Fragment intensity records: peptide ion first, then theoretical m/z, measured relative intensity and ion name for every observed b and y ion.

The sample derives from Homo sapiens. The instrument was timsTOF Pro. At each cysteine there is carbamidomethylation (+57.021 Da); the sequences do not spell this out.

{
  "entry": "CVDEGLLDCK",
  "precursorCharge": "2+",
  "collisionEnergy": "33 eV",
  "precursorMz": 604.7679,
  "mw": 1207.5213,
  "peak_list": [[307.143, 32, "y2"], [422.170, 49, "y3"], [535.254, 48, "y4"], [561.197, 94, "b5"], [648.339, 60, "y5"], [674.281, 82, "b6"], [705.360, 100, "y6"], [834.403, 69, "y7"], [949.430, 56, "y8"], [1048.498, 39, "y9"]]
}

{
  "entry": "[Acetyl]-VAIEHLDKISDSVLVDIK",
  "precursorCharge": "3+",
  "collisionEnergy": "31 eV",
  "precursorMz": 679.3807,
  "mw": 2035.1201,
  "peak_list": [[444.755, 5, "y8^2+"], [474.292, 39, "y4"], [488.271, 59, "y9^2+"], [587.376, 39, "y5"], [820.420, 49, "b7"], [855.967, 100, "y15^2+"], [912.509, 45, "y16^2+"]]
}

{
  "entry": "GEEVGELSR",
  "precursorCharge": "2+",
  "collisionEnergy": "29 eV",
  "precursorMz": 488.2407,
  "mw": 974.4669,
  "peak_list": [[262.151, 40, "y2"], [316.114, 30, "b3"], [375.235, 13, "y3"], [504.278, 8, "y4"], [561.299, 100, "y5"], [660.367, 58, "y6"], [789.410, 19, "y7"]]
}

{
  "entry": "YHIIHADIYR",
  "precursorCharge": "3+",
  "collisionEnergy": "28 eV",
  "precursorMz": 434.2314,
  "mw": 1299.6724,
  "peak_list": [[301.130, 61, "b2"], [332.682, 48, "b5^2+"], [338.182, 31, "y2"], [387.698, 33, "y6^2+"], [414.214, 25, "b3"], [425.714, 45, "b7^2+"], [444.240, 61, "y7^2+"], [451.266, 54, "y3"], [527.298, 56, "b4"], [566.293, 61, "y4"], [637.330, 100, "y5"], [774.389, 36, "y6"], [887.473, 20, "y7"], [1000.557, 42, "y8"]]
}

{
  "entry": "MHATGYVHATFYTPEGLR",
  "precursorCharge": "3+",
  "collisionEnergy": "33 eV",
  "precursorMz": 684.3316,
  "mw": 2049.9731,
  "peak_list": [[221.099, 49, "b4^2+"], [269.107, 39, "b2"], [449.205, 57, "b8^2+"], [484.724, 62, "b9^2+"], [535.248, 29, "b10^2+"], [571.320, 46, "y5"], [646.325, 56, "y11^2+"], [661.276, 23, "b6"], [672.367, 38, "y6"], [760.345, 21, "b7"], [805.902, 40, "y14^2+"], [835.431, 74, "y7"], [856.426, 100, "y15^2+"], [891.944, 52, "y16^2+"], [960.474, 65, "y17^2+"], [982.499, 33, "y8"], [1083.547, 46, "y9"], [1154.584, 36, "y10"], [1390.711, 29, "y12"]]
}

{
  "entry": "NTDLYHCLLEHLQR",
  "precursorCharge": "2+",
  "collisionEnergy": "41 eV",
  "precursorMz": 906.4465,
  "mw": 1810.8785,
  "peak_list": [[303.178, 63, "y2"], [553.320, 58, "y4"], [607.272, 27, "b5"], [682.363, 100, "y5"], [744.331, 34, "b6"], [795.447, 43, "y6"], [908.531, 88, "y7"], [1068.562, 51, "y8"], [1130.530, 64, "b9"], [1205.621, 37, "y9"], [1368.684, 28, "y10"]]
}

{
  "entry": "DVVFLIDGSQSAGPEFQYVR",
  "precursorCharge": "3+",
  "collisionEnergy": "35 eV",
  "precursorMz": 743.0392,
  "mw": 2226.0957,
  "peak_list": [[274.187, 57, "y2"], [314.171, 97, "b3"], [461.239, 33, "b4"], [469.740, 51, "y7^2+"], [498.251, 61, "y8^2+"], [565.309, 95, "y4"], [574.324, 80, "b5"], [687.408, 50, "b6"], [712.378, 66, "y5"], [802.435, 29, "b7"], [841.420, 36, "y6"], [859.456, 33, "b8"], [938.473, 36, "y7"], [995.495, 100, "y8"], [1066.532, 43, "y9"], [1153.564, 26, "y10"]]
}

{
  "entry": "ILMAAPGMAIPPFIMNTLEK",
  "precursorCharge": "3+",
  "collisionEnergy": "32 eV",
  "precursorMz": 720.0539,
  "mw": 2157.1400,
  "peak_list": [[500.290, 37, "b5"], [546.792, 90, "y9^2+"], [595.318, 100, "y10^2+"], [604.330, 72, "y5"], [654.364, 28, "b7"], [785.405, 53, "b8"], [848.455, 49, "y7"], [856.442, 50, "b9"], [969.526, 33, "b10"], [995.523, 62, "y8"], [1092.576, 38, "y9"], [1189.629, 54, "y10"]]
}

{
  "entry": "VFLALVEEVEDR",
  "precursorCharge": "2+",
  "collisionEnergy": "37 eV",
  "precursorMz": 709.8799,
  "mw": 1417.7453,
  "peak_list": [[247.144, 75, "b2"], [360.228, 34, "b3"], [419.188, 30, "y3"], [431.265, 51, "b4"], [518.257, 33, "y4"], [544.349, 56, "b5"], [647.299, 25, "y5"], [776.342, 59, "y6"], [875.411, 45, "y7"], [901.503, 46, "b8"], [988.495, 30, "y8"], [1059.532, 100, "y9"]]
}

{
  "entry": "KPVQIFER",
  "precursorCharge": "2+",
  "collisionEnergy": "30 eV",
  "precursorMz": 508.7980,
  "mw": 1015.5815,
  "peak_list": [[325.223, 31, "b3"], [564.314, 44, "y4"], [692.373, 28, "y5"], [791.441, 47, "y6"], [842.477, 24, "b7"], [888.494, 100, "y7"]]
}